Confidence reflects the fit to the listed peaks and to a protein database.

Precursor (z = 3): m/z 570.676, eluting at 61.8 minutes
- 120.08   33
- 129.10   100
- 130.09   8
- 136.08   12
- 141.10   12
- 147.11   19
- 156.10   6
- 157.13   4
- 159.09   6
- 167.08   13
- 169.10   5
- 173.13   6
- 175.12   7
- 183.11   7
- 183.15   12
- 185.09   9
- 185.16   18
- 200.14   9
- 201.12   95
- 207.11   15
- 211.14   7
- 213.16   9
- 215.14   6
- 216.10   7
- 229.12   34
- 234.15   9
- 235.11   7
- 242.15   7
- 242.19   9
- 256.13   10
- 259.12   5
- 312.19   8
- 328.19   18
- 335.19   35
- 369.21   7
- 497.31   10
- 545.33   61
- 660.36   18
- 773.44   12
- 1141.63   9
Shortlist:
1) DLVLKPASLIDPITSK	high
Mods: none | Molecular formula: C78H136N18O24 | Calculated mass: 1708.9975 Da | Share of listed intensity explained: 75% | Bonds covered: 8 of 15 | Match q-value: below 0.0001 | From protein: MOP flippase family protein (TPHV1_10083, A0A0B7GTW3) | Protein positions: 252-267 | Measured neutral mass: 1709.006 Da
Fragment matches: y1-18 = 129.10, y1-17 = 130.09, PA-28 internal = 141.10, y1 = 147.11, PA internal = 169.10, PI-28 internal = 183.15, LV-28 internal = 185.16, a2 = 201.12, PI internal = 211.14, LV internal = 213.16, IT internal = 215.14, b2 = 229.12, y2 = 234.15, LK internal = 242.19, PAS internal = 256.13, PIT internal = 312.19, b3 = 328.19, y3 = 335.19, PASL internal = 369.21, y5 = 545.33, y6 = 660.36, y7 = 773.44

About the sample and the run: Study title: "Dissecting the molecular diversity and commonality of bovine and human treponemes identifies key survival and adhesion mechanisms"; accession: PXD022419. Conditions of this sample: material: cell pellet. Digested with trypsin. Which instrument? Q Exactive.